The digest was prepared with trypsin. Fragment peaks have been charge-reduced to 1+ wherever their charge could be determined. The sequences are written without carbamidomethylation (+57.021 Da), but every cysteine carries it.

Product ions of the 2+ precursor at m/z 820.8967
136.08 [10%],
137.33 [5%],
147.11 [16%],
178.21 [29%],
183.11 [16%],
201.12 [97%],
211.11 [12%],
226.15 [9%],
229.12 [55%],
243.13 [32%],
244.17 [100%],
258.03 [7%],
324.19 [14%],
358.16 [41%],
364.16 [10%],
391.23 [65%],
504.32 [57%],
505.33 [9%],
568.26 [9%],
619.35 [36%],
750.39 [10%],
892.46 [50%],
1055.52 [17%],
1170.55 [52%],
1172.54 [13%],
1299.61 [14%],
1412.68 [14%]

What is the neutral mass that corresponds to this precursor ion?
1639.779 Da, calculated as (m/z − 1.00728) × 2.

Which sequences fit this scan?
EVLEDYAAMN[Deamidated]LFPK (prob. 99%)

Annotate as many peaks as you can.
147.11 y_1 +K; 244.17 y_2 +P; 391.23 y_3 +F; 504.32 y_4 +L; 619.35 y_5 +N[Deamidated]; 750.39 y_6 +M; 892.46 y_8 +AA; 1055.52 y_9 +Y; 1170.55 y_10 +D; 1299.61 y_11 +E; 1412.68 y_12 +L; 229.12 b_2 +EV; 226.15 y_2-H2O; 211.11 b_2-H2O; 324.19 b_3-H2O; 568.26 b_5-H2O; 201.12 a_2; 243.13 int LE; 358.16 int LED; 136.08 Y immonium

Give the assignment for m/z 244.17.
The signal at m/z 244.17 is annotated y_2: the last 2 residues (PK), charge 1+.

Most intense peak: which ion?
Identity of m/z 244.17: y_2 - the last 2 residues (PK), charge 1+.